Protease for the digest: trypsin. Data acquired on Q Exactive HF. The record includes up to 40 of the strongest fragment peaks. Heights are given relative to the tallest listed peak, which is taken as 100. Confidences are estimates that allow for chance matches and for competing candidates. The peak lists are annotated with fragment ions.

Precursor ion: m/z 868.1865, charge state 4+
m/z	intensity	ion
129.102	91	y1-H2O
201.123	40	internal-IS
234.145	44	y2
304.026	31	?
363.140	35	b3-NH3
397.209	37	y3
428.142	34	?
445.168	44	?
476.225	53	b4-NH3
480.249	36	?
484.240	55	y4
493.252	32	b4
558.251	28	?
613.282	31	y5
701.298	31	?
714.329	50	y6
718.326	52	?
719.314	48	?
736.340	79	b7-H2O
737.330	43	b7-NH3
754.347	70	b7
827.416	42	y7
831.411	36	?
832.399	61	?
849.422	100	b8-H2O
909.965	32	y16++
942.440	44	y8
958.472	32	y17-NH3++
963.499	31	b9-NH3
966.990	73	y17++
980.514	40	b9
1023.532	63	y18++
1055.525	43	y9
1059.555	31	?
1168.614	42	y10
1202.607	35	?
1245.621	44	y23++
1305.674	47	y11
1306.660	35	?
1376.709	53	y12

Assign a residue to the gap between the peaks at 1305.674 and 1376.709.
The distance between the peaks is 71.035, which fits the residue mass of alanine (A), 71.037.

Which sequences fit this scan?
QHNISSSIISGDNAINTQNVAHLLDITESYSK, probability 99%

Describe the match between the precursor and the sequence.
Expected m/z 868.1853; deviation +1.4 ppm.

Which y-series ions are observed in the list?
y2, y3, y4, y5, y6, y7, y8, y9, y10, y11, y12, y16, y17, y18 and y23.